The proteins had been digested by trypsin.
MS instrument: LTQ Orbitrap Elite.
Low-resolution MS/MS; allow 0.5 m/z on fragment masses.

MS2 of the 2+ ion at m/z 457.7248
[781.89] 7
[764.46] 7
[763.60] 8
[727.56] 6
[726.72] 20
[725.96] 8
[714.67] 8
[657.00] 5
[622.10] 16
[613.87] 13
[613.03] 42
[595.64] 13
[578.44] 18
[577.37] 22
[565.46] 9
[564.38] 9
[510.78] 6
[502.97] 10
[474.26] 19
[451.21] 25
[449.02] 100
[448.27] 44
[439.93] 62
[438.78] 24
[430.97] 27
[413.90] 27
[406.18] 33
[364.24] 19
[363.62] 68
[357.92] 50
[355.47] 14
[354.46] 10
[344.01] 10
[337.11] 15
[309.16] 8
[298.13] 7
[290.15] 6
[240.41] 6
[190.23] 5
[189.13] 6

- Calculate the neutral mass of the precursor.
  Mass (neutral) 913.435 Da, computed as (m/z − 1.00728) × 2.

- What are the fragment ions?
  y_2 +WK(+4): 337.11
y_3 +H: 474.26
y_5++ +HD: 363.62
b_2 +ST: 189.13
a_3: 298.13
parent-H2O++: 449.02

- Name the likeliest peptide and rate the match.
  #1 STHDHWK(+4) [very likely]

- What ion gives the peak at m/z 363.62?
  m/z 363.62, ion y_5++, the last 5 residues (HDHWK), charge 2+.

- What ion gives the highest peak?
  m/z 449.02 is identified as parent-H2O++, representing the whole peptide after loss of water.

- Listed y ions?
  y2, y3 and y5.

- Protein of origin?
  Inorganic pyrophosphatase (PPA1, Q15181), residues 222 to 228.